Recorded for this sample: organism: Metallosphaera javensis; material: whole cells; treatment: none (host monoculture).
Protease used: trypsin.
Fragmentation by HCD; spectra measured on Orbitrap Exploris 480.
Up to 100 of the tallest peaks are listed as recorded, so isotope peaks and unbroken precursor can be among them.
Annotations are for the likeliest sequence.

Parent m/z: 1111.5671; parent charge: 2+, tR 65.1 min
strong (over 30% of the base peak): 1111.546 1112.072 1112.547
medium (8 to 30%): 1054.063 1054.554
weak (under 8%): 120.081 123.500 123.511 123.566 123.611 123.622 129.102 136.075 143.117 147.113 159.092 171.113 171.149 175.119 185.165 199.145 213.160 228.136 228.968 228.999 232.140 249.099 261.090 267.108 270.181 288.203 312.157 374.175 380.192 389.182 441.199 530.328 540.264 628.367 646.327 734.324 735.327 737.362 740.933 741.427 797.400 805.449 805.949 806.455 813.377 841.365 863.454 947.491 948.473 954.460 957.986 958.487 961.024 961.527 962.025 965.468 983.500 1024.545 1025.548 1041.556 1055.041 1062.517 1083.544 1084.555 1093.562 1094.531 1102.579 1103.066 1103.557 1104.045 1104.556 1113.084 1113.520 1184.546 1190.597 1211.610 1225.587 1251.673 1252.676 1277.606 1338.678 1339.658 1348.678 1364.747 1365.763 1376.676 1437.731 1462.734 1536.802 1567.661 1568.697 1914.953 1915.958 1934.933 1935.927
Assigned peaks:
mz,ion
175.12,y1 +R
288.20,y2 +I
530.33,y4 +LE
1041.56,y8
740.93,y13(2+)
805.45,y14(2+) +E
961.02,y17(2+) +PVD
1054.06,y19(2+) +GE
841.37,b8
954.46,b9 +I
1934.93,b18
1024.55,y8-NH3
1251.67,y11-NH3
1364.75,y12-NH3
1102.58,p-H2O(2+)
1103.07,p-NH3(2+)
228.14,GAV internal
270.18,VIG internal
312.16,PVD internal
441.20,EPVD internal
540.26,PVDEV internal
805.95,y14(2+) iso1
806.46,y14(2+) iso2
961.53,y17(2+) iso1
962.03,y17(2+) iso2
1025.55,y8-NH3 iso1
1252.68,y11-NH3 iso1
1935.93,b18 iso1
Peptide call: N(deam)GEPVDEVIGAVPREELEIR (prob. 0.98)
Formula: C95H156N26O35; Calculated mass: 2221.1226 Da; Precursor mass error: -1.3 ppm; Share of listed intensity explained: 16%; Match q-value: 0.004